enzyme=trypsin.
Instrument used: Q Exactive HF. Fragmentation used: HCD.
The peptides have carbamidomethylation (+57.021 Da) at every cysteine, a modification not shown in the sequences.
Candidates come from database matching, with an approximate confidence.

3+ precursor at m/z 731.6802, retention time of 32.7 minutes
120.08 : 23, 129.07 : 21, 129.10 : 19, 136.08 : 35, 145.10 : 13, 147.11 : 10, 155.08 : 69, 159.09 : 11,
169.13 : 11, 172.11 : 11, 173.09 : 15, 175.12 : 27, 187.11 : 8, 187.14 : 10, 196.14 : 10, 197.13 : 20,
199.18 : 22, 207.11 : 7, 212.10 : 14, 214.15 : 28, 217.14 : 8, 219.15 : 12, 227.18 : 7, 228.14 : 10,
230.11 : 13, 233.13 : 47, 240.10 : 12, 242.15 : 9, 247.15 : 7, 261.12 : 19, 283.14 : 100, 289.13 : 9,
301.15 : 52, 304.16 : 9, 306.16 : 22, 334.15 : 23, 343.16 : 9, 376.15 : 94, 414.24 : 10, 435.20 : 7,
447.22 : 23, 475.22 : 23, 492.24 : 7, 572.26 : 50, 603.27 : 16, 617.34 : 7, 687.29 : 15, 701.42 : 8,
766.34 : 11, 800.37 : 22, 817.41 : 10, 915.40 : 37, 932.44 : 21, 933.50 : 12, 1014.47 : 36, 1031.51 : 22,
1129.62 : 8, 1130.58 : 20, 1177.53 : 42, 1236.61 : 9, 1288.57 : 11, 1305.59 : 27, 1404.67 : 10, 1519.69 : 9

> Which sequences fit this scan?
ATQIPYDVQYVDIDHMER [99%]

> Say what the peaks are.
ion	m/z
y1	175.12
y2	304.16
y3	435.20
y4	572.26
y5	687.29
y6	800.37
y7	915.40
y8	1014.47
y9	1177.53
y10	1305.59
y11	1404.67
y12	1519.69
b2	173.09
b3	301.15
b4	414.24
y10-NH3	1288.57
b2-H2O	155.08
b3-H2O	283.14
a2	145.10
int. TQ-H2O	212.10
int. QI-CO	214.15
int. VQ	228.14
int. TQ	230.11
int. PY-CO	233.13
int. QI	242.15
int. PY	261.12
int. PYD	376.15
int. PYDV	475.22
int. PYDVQ	603.27
int. PYDVQY	766.34
imm Y	136.08
Probably co-isolated: WFVVDAEGQTVGR (2+), giving b2 334.15, y6 617.34, y8 817.41, y9 932.44, y10 1031.51, y11 1130.58